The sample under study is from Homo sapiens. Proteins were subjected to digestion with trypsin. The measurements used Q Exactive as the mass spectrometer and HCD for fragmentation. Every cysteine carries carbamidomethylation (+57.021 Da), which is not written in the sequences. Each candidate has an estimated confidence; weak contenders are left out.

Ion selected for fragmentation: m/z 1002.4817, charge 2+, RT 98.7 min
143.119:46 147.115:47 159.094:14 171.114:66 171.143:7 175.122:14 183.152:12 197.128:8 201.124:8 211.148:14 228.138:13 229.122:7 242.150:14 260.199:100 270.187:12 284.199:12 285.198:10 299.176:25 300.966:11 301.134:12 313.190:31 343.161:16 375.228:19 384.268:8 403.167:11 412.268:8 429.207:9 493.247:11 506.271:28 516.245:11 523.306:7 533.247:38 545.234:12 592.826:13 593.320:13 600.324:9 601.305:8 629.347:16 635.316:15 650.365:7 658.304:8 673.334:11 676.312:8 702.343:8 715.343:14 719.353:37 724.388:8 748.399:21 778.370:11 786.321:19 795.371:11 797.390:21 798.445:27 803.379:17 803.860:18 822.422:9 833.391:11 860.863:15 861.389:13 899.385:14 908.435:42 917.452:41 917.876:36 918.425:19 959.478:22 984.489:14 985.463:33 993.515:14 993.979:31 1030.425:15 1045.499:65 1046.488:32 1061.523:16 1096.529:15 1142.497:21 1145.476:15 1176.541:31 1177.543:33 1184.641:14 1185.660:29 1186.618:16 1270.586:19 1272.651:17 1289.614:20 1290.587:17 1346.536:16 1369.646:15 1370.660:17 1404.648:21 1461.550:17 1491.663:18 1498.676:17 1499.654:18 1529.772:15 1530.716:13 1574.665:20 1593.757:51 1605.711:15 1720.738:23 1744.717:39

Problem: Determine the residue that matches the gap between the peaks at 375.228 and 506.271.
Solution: The match is methionine (M): gap 131.043, residue mass 131.040.

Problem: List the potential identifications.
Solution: AVLDNSDLMHCLEMDIK (prob. 99%)

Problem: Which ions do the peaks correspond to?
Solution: 147.12 is y1 +K, 260.20 is y2 +I, 375.23 is y3 +D, 506.27 is y4 +M, 635.32 is y5 +E, 748.40 is y6 +L, 908.44 is y7 +C, 1045.50 is y8 +H, 1176.54 is y9 +M, 1289.61 is y10 +L, 1404.65 is y11 +D, 1491.66 is y12 +S, 1605.71 is y13 +N, 803.38 is y13^2, 1720.74 is y14 +D, 860.86 is y14^2, 171.11 is b2 +AV, 284.20 is b3 +L, 715.34 is b7, 959.48 is b9 +LM, 1096.53 is b10 +H, 1369.65 is b12 +CL, 1498.68 is b13 +E, 1744.72 is b15 +MD, 676.31 is b12-H2O^2, 143.12 is a2, 993.98 is precursor-NH3^2, 403.17 is internal CLE, 1177.54 is y9 M+1, 1370.66 is b12 M+1

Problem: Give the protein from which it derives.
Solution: BTB/POZ domain-containing protein KCTD14 (KCTD14, Q9BQ13), residues 206 to 222.

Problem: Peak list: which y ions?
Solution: y1, y2, y3, y4, y5, y6, y7, y8, y9, y10, y11, y12, y13 and y14.

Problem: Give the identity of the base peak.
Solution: m/z 260.199 is due to y2, that is, the last 2 residues (IK), charge 1+.

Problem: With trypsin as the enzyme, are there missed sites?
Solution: None were missed.